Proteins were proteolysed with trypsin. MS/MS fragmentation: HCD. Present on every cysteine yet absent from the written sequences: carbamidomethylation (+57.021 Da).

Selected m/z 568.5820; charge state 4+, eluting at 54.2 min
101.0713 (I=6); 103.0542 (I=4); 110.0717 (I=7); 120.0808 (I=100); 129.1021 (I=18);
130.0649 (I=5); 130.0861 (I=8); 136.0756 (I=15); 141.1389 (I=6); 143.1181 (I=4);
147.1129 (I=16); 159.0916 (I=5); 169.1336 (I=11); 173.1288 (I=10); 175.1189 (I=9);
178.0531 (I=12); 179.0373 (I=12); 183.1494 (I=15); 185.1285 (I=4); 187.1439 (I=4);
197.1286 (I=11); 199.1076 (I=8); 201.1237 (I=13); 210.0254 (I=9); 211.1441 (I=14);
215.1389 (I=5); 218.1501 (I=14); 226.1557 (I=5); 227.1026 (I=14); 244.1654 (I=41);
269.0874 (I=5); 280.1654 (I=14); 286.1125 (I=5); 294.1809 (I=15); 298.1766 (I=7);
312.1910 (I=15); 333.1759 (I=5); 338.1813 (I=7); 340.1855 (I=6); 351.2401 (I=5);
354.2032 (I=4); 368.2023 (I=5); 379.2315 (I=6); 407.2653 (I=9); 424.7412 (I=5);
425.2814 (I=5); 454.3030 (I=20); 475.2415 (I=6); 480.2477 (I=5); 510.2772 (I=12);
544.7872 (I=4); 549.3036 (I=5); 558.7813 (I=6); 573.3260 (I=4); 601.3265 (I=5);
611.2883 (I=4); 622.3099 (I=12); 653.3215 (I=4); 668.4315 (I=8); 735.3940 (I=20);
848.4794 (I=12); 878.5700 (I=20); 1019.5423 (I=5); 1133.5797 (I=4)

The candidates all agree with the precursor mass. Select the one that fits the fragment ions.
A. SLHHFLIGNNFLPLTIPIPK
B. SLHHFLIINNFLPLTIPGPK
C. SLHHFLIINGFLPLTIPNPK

Choose A, SLHHFLIGNNFLPLTIPIPK. Count the b and y ions that match: 16 for A, 10 for B and 10 for C.

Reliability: confident, 99%
Ions assigned:
mz,ion
110.07,Imm-H
120.08,Imm-F
129.10,y_1-H2O+
130.09,y_1-NH3+
147.11,y_1+
173.13,a_2+
183.15,int(LP-CO)
187.14,int(LT-CO)
197.13,int(LT-H2O)
201.12,b_2+
211.14,int(LP)
215.14,int(LT)
226.16,y_2-H2O+
244.17,y_2+
286.11,int(GNN)
294.18,int(PLT-H2O)
312.19,int(PLT)
338.18,b_3+
368.20,b_6++
424.74,b_7++
454.30,y_4+
475.24,b_4+
510.28,b_9++
558.78,b_10-NH3++
622.31,b_5+
668.43,y_6+
735.39,b_6+
848.48,b_7+
878.57,y_8+
1019.54,b_9+
1133.58,b_10+